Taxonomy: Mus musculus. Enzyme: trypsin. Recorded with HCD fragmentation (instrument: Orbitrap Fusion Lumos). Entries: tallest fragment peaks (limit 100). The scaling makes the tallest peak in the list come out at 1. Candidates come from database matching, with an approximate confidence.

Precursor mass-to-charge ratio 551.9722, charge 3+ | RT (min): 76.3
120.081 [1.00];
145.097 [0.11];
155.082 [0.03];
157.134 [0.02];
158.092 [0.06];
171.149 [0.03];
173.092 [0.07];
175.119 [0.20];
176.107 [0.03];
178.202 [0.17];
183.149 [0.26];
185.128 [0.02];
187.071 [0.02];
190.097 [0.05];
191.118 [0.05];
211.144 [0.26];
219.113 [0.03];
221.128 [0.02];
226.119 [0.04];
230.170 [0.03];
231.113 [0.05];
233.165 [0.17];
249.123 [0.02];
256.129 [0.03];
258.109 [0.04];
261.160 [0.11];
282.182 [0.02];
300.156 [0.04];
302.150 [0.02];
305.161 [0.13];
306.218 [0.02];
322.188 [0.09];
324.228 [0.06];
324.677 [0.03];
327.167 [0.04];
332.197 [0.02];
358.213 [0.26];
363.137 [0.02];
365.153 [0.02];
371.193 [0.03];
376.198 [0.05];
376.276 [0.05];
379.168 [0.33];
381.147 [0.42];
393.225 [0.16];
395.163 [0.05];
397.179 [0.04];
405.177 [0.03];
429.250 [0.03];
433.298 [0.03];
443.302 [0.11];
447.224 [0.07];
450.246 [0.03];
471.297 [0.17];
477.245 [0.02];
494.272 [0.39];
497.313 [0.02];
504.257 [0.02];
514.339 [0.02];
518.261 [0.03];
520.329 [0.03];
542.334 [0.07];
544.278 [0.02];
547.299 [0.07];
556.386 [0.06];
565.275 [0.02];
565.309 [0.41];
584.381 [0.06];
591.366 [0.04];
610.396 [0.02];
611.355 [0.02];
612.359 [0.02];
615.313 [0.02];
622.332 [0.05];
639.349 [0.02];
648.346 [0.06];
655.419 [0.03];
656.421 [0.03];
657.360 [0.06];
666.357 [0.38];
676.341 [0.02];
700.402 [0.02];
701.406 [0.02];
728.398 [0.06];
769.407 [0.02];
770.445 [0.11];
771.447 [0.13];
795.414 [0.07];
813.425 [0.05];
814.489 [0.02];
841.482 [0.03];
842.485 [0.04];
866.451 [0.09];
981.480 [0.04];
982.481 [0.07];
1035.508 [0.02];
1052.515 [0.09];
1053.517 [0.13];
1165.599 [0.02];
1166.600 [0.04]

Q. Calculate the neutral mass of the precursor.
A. The m/z less the proton mass (1.00728), all multiplied by 3, is 1652.895 Da.

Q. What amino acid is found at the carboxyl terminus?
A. Arginine, R.

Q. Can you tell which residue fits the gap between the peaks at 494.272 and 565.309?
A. The distance between the peaks is 71.037, which fits the residue mass of alanine (A), 71.037.

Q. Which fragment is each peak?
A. {"immonium F": 120.081, "y5": 565.309, "y4": 494.272, "y6": 666.357, "int. PIF": 358.213, "b2": 211.144, "a2": 183.149, "y1": 175.119, "int. IF-CO": 233.165, "b4": 471.297, "y3": 393.225, "y2-NH3": 305.161, "b7": 770.445, "a4": 443.302, "int. IF": 261.160, "int. TA-CO": 145.097, "y10-H2O": 1052.515, "y2": 322.188, "y8-H2O": 866.451, "int. TA": 173.092, "y5-H2O": 547.299, "int. FIAD": 447.224, "y7-H2O": 795.414, "int. PIFIA": 542.334, "int. PIFIAD": 657.360, "b5": 584.381, "b3": 324.228, "y1-NH3": 158.092, "y6-H2O": 648.346, "a5": 556.386, "y3-NH3": 376.198, "int. AF-CO": 191.118, "int. FT-H2O": 231.113, "y7": 813.425, "y9-H2O": 981.480, "int. ADA": 258.109, "int. IAD": 300.156, "int. AF": 219.113, "b8": 841.482, "int. IADA": 371.193, "b6": 655.419, "y6-H2O^2": 324.677, "int. TA-H2O": 155.082, "int. ADAF": 405.177, "int. FIA": 332.197, "int. AD": 187.071, "int. FT": 249.123, "b3-H2O": 306.218, "y4-NH3": 477.245, "int. IA-CO": 157.134, "int. FT-CO": 221.128, "y11-H2O": 1165.599, "int. IA": 185.128}

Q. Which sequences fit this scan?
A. LPIFIADAFTATAFR
Posterior probability: 99%
Also possible: none close